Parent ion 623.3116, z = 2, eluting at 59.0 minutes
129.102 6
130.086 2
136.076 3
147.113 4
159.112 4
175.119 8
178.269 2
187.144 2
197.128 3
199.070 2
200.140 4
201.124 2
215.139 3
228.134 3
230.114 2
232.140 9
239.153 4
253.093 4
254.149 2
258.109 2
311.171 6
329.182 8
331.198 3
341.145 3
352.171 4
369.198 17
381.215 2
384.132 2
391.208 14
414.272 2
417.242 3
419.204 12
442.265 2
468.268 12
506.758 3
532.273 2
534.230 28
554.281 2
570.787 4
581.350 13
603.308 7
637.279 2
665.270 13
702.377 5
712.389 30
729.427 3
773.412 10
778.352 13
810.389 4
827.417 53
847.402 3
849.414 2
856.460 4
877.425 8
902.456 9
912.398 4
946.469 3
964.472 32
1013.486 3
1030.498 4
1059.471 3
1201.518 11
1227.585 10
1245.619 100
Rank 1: (pyro)-QGIHDMLVHGR
Match confidence: secure, 99%
Elemental formula: C53H84N18O15S; Mass error: +0.2 ppm; Intensity explained: 70%; Cleavages seen: 8 of 10; Protein: Parkin coregulated gene protein homolog (g.27822, A0A1B6G4I2); Position in protein: 117-127; Residues the ladder does not order: Q1-I3
Ions assigned: y1 175.119; y2 232.140; internal HD 253.093; a3 254.149; y3-NH3 352.171; y3 369.198; internal HDM 384.132; a4 391.208; b4 419.204; y4 468.268; b5 534.230; y5 581.350; a6 637.279; b6 665.270; y6 712.389; b7 778.352; y7-NH3 810.389; y7 827.417; b8 877.425; y8-H2O 946.469; y8 964.472; prec 1245.619

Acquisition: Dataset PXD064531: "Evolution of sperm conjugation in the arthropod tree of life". Sample details: organism: Cuerna striata; material: spermatostyles (pooled from several males); extract: SDS-PAGE gel slice, in-gel tryptic digest; fraction: gel slice 2. Peptides were generated by digestion with trypsin. The mass spectrometer used for acquisition was Orbitrap Fusion Lumos.